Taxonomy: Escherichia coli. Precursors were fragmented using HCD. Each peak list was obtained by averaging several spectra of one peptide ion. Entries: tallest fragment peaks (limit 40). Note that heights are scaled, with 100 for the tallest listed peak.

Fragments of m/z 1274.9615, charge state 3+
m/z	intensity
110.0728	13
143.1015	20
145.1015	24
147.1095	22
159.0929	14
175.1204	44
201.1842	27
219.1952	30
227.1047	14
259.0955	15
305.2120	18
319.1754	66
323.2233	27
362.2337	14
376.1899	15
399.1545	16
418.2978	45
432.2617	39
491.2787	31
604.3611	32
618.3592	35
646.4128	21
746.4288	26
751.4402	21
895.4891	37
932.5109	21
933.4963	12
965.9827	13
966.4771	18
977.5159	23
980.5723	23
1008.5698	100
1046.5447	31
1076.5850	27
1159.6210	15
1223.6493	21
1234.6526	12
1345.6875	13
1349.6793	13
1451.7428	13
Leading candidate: (itraq8)-GEIFSGLPEN(deam)GIAIMNADNNDWLNWQSVIGSR
Probability correct: 90%
Modified residues: an iTRAQ 8-plex tag on the N-terminus and deamidation on N10 | Monoisotopic mass: 3821.8626 Da | Share of listed intensity explained: 62% | Bonds covered: 17 of 31 | Protein: UDP-N-acetylmuramoyl-tripeptide--D-alanyl-D-alanine ligase (murF, P11880) | Order not shown by the fragments: S5-G6, P8-E9, G11-D21, S27-V28, G30-S31
Fragment annotation: 175.12 -> y1 +R, 319.18 -> y3 +GS, 432.26 -> y4 +I, 618.36 -> y6 +SV, 746.43 -> y7 +Q, 932.51 -> y8 +W, 1046.54 -> y9 +N, 1159.62 -> y10 +L, 1345.69 -> y11 +W, 362.23 -> b1 +(itraq8)-G, 491.28 -> b2 +E, 604.36 -> b3 +I, 751.44 -> b4 +F, 895.49 -> b6 +SG, 1008.57 -> b7 +L, 1234.65 -> b9 +PE, 1349.68 -> b10 +N(deam), 980.57 -> a7, 227.10 -> int. PE, 399.15 -> int. PEN(deam)G, 159.09 -> immonium W, 305.21 -> whole tag